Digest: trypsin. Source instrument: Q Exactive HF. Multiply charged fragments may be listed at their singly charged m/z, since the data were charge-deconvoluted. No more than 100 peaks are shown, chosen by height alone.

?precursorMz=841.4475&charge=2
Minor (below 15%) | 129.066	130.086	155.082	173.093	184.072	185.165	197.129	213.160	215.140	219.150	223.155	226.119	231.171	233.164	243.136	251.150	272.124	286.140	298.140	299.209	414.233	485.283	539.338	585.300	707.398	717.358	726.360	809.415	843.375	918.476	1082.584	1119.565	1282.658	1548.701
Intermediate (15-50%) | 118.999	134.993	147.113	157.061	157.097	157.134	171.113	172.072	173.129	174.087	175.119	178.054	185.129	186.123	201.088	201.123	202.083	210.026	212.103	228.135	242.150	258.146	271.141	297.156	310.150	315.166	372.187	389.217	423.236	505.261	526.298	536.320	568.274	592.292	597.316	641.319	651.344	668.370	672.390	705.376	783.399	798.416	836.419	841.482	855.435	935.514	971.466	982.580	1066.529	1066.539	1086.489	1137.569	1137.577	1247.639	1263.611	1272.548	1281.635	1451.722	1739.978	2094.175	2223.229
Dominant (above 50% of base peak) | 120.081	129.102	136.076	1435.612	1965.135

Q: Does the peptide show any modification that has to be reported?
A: Nope.

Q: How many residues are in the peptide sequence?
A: Residue count: 18.

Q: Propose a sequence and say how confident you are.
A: ATHILDFGPGGASGLGVL [99%]

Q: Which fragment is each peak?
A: 120.081 immonium F, 155.082 b2-H2O, 173.093 b2, 212.103 internal-GPG, 213.160 y2-H2O, 228.135 internal-GLG, 231.171 y2, 258.146 internal-SGL, 310.150 b3, 315.166 internal-SGLG, 423.236 b4, 505.261 b10 2+, 536.320 b5, 641.319 b14 2+, 651.344 b6, 717.358 b16-H2O 2+, 726.360 b16 2+, 798.416 b7, 855.435 b8, 1066.529 b11, 1119.565 b12-H2O, 1137.569 b12, 1263.611 b14-H2O, 1281.635 b14, 1451.722 b16

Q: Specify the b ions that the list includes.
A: b2, b3, b4, b5, b6, b7, b8, b10, b11, b12, b14 and b16.

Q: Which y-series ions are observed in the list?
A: y2.

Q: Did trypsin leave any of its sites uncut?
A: There are none.